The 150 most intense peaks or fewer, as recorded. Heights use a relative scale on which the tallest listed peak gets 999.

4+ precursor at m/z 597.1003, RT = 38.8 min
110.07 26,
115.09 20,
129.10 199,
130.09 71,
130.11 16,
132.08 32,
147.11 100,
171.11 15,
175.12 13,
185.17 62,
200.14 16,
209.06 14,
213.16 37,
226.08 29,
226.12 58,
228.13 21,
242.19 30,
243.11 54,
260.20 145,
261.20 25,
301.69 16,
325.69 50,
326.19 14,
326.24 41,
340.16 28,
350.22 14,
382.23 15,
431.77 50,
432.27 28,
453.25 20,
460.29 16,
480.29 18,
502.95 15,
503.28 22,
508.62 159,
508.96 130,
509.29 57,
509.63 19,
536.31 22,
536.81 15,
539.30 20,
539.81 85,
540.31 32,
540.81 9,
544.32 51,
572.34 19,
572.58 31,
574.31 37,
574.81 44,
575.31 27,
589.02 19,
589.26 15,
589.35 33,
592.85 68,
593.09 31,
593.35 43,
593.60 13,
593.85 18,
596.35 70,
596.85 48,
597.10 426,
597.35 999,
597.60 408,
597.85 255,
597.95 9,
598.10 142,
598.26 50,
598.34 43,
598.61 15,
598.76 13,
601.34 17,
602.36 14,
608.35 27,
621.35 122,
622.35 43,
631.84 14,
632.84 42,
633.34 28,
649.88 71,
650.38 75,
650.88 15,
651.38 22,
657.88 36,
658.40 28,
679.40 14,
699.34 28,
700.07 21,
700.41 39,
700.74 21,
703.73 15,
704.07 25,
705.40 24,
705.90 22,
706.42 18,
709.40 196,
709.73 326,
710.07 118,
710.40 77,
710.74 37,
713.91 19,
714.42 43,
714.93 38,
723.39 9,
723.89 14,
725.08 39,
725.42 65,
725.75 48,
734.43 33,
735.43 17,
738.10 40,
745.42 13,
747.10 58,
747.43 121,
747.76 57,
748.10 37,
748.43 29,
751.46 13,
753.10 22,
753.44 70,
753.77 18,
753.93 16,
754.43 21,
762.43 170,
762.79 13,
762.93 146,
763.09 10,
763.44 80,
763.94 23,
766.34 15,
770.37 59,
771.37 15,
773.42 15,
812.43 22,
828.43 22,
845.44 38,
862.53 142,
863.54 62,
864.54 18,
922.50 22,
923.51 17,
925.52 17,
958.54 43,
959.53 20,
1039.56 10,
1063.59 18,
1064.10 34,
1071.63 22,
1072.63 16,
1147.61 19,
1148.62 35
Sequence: VLHRDLKPQNLLINERGELK (99%)
Mods: none; Monoisotopic mass: 2384.3652 Da; Bond coverage: 15 of 19; Species: Homo sapiens; Order not shown by the fragments: R4-D5, N14-E15, R16-E18
Interpreted peaks: precursor 4+ 13C 597.35, precursor 4+ 597.10, precursor 4+ 13C2 597.60, b_18 3+ 13C 709.73, precursor 4+ 13C3 597.85, y_1-H2O 129.10, b_18 3+ 709.40, y_13 2+ 762.43, y_13 3+ 508.62, y_13 2+ 13C 762.93, y_2 260.20, b_7 862.53, y_13 3+ 13C 508.96, b_5 621.35, b_19 3+ 13C 747.43, b_18 3+ 13C2 710.07, y_1 147.11, y_13 2+ 13C2 763.44, b_18 3+ 13C3 710.40, y_11 2+ 13C 650.38, y_11 2+ 649.88, y_1-NH3 130.09, y_13-H2O 2+ 753.44, y_10 2+ 592.85, y_18 3+ 13C 725.42, a_2 185.17, b_7 13C 863.54, internal PQ 226.12, b_19 3+ 747.10, b_19 3+ 13C2 747.76, y_13 3+ 13C2 509.29, internal QN 243.11, b_9 2+ 544.32, b_7 2+ 431.77, y_18 3+ 13C2 725.75, b_5 13C 622.35, y_8 958.54, y_10 2+ 13C 593.35, b_12 2+ 714.42, y_18 3+ 725.08, y_7 845.44, b_2 213.16, b_19 3+ 13C3 748.10, b_11 2+ 657.88, b_6 734.43, y_15 3+ 13C 589.35, y_19 4+ 13C 572.58, y_2-H2O 242.19, b_7 2+ 13C 432.27, internal PQN 340.16, imm H 110.07, y_2 13C 261.20, y_12-NH3 2+ 705.40, y_13 2+ 13C3 763.94, y_11 2+ 13C3 651.38, y_7-NH3 828.43, y_9 1071.63, y_9 2+ 536.31, internal NL 228.13, y_13-NH3 2+ 13C 754.43, y_8 13C 959.53, internal PQNL 453.25, y_15 3+ 589.02, y_13 3+ 13C3 509.63, y_12 2+ 713.91, y_19 4+ 572.34, b_7 13C2 864.54, b_8 2+ 480.29, b_18 2+ 1063.59, y_10 2+ 13C2 593.85, b_10 2+ 601.34, b_6 13C 735.43, y_1-H2O 13C 130.11, internal NL-CO 200.14, y_9 13C 1072.63, y_13-NH3 2+ 753.93, y_5 2+ 301.69, y_9 2+ 13C 536.81, y_11 2+ 13C2 650.88, y_17 3+ 679.40, y_5 602.36, b_3 350.22, y_19 3+ 762.79

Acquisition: In terms of species, the sample is from Homo sapiens. Digest: trypsin. The spectra were recorded with HCD fragmentation.